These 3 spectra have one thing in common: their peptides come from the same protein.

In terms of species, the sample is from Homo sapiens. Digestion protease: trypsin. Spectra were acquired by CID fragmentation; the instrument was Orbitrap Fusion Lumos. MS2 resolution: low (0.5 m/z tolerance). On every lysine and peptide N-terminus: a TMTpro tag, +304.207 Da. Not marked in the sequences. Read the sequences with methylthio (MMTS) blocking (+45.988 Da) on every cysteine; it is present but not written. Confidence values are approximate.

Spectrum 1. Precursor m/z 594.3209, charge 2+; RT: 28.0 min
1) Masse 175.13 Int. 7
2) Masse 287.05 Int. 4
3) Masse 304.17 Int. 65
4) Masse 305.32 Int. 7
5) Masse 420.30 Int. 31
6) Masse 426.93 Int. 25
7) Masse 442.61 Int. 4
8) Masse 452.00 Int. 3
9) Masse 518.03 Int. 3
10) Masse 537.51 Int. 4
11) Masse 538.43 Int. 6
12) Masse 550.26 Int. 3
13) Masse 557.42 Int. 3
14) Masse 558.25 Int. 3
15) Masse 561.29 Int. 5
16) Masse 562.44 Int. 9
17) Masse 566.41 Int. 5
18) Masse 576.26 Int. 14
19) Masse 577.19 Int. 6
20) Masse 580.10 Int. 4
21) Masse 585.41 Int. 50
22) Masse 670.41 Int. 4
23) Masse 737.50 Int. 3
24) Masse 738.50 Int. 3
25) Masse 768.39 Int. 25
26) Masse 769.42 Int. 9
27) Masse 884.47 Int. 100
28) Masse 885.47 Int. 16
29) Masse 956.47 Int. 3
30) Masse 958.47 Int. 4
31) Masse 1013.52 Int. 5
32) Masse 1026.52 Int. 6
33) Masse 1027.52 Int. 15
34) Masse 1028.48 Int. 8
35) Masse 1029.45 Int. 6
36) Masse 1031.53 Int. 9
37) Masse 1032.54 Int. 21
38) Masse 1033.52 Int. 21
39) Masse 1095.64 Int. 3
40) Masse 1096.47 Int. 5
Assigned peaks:
* 175.13 = y1
* 304.17 = y2
* 768.39 = y6
* 420.30 = b1
* 557.42 = b2
* 670.41 = b3
* 884.47 = b5
* 1013.52 = b6
* 287.05 = y2-NH3
* 585.41 = parent-H2O^2
* 885.47 = b5 iso1
Proposed sequence: DHIVDER, probability 0.99

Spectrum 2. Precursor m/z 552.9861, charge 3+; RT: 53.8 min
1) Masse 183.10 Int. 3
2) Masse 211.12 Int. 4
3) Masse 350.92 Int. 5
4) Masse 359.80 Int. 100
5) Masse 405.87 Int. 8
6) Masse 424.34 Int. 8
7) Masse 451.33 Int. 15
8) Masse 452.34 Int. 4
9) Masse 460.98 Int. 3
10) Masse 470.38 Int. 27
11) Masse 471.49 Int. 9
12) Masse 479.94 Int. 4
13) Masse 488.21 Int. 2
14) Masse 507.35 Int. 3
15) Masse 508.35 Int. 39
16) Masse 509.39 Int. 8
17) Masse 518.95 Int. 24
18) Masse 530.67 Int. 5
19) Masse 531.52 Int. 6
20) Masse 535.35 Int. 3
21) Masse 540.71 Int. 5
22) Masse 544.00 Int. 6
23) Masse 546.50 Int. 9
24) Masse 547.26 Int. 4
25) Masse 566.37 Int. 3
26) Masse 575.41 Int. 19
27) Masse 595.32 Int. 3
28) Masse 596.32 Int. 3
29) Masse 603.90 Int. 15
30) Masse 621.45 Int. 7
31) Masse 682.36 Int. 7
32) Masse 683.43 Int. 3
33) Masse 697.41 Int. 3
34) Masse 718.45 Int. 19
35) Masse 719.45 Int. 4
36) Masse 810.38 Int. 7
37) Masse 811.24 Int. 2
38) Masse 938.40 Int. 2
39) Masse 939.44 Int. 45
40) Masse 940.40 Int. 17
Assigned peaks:
* 451.33 = y1
* 508.35 = y2
* 621.45 = y3
* 718.45 = y4
* 359.80 = y4^2
* 424.34 = y5^2
* 488.21 = y6^2
* 682.36 = b3
* 810.38 = b4
* 405.87 = b4^2
* 939.44 = b5
* 470.38 = b5^2
* 518.95 = b6^2
* 575.41 = b7^2
* 603.90 = b8^2
* 535.35 = b2-H2O
* 566.37 = b7-H2O^2
* 452.34 = y1 iso1
* 509.39 = y2 iso1
* 683.43 = b3 iso1
* 719.45 = y4 iso1
* 811.24 = b4 iso1
* 940.40 = b5 iso1
Proposed sequence: TFEQEPLGK, probability 0.99

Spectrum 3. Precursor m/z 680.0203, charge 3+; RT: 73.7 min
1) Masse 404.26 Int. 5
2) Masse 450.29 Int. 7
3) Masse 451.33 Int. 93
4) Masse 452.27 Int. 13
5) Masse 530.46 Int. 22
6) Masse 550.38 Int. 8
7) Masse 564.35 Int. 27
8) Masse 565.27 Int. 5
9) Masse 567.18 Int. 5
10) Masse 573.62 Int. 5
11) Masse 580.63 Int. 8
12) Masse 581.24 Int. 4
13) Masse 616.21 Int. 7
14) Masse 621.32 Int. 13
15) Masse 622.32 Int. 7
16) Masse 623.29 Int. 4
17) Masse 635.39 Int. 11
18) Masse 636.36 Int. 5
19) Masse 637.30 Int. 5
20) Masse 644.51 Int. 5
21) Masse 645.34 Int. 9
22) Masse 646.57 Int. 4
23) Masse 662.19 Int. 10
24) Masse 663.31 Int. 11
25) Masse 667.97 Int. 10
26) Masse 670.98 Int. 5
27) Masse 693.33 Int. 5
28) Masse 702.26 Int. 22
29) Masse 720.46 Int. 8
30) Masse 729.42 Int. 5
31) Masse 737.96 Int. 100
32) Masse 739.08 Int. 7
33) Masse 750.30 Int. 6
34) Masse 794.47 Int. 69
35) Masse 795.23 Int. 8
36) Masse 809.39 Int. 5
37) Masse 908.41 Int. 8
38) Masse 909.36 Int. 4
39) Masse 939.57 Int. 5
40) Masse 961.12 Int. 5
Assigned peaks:
* 451.33 = y1
* 564.35 = y2
* 635.39 = y3
* 750.30 = y4
* 662.19 = y9^2
* 404.26 = b1
* 567.18 = b2
* 530.46 = b6^2
* 702.26 = b9^2
* 737.96 = b10^2
* 794.47 = b11^2
* 452.27 = y1 iso1
* 565.27 = y2 iso1
* 636.36 = y3 iso1
Proposed sequence: VYCLDDTQDALK, probability 0.99

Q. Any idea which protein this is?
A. Netrin receptor UNC5C (UNC5C, O95185).

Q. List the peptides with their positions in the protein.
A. DHIVDER (104-110), TFEQEPLGK (168-176), VYCLDDTQDALK (701-712).

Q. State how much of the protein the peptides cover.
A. Sequence coverage: 28/931 residues, 3%.